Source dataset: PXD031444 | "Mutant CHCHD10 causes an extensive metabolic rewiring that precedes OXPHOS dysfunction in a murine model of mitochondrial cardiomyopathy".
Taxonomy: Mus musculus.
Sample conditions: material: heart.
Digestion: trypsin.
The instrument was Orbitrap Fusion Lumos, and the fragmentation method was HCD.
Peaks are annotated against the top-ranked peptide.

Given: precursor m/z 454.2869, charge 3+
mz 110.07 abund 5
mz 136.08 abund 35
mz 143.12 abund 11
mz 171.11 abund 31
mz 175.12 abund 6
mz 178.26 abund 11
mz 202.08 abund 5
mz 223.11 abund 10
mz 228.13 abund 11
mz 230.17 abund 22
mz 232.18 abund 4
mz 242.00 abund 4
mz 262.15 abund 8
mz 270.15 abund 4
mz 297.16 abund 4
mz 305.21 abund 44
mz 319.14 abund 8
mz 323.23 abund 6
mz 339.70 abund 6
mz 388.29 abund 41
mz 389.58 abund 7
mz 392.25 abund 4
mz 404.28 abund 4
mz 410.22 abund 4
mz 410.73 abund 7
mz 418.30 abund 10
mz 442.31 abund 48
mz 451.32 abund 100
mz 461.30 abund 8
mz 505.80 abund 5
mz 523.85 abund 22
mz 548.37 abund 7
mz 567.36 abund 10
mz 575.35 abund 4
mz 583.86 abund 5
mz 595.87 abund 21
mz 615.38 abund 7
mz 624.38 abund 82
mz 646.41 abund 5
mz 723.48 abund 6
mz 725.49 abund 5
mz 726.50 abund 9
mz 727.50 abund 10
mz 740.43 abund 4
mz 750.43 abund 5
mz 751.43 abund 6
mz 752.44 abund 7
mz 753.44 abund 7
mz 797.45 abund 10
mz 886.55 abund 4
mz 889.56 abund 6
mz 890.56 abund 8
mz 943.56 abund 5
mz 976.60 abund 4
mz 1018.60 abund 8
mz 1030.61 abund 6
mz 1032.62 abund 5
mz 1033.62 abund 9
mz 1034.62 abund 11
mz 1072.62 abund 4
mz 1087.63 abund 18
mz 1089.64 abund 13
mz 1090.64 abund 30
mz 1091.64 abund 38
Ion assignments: y1 = 451.32; y6++ = 624.38; y2++ = 442.31; cleaved tag = 305.21; imm. Y = 136.08; b2 = 171.11; y3++ = 523.85; y5++ = 595.87; b3 = 228.13; a2 = 143.12; y4++ = 567.36; y6-H2O++ = 615.38; int GGS = 202.08; int GSYK[TMTpro] = 740.43; b4-H2O = 297.16
Proposed peptide: IGGSYK[TMTpro]K[TMTpro] (0.99)
PTMs: a TMTpro tag on K6 and a TMTpro tag on K7; Chemical formula: C50[13C]14H107N11[15N]4O16; Theoretical neutral mass: 1359.8371 Da; Share of listed intensity explained: 50%; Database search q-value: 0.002; Source protein: Ceruloplasmin (Cp, Q61147); Residues: 415-421; Measured neutral mass: 1359.839 Da; Stretches of unproven order: none